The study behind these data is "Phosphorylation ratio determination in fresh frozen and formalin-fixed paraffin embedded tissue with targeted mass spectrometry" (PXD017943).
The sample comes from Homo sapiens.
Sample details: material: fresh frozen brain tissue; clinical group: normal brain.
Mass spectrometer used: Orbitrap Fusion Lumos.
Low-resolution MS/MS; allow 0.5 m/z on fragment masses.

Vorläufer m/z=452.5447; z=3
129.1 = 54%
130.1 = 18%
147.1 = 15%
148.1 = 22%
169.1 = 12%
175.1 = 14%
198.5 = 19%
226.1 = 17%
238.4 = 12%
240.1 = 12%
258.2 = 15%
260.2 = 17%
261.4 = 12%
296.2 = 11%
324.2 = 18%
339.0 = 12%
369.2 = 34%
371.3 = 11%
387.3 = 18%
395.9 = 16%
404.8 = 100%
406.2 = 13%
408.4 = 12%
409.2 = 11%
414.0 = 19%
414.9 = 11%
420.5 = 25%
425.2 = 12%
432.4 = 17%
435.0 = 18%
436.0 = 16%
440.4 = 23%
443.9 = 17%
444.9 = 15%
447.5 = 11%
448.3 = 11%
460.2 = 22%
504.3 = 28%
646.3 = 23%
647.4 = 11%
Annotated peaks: 147.1: y1 +K; 260.2: y2 +L; 646.3: y6; 226.1: b2-H3PO4; 129.1: a1 or y1-H2O; 647.4: y6 iso1
Proposed sequence: RS[Phospho]PTSTGEAELK
Estimated confidence: 0.80
Could also be: RSPTS[Phospho]TGEAELK (0.10); RSPTST[Phospho]GEAELK (0.05)
Taxon: Homo sapiens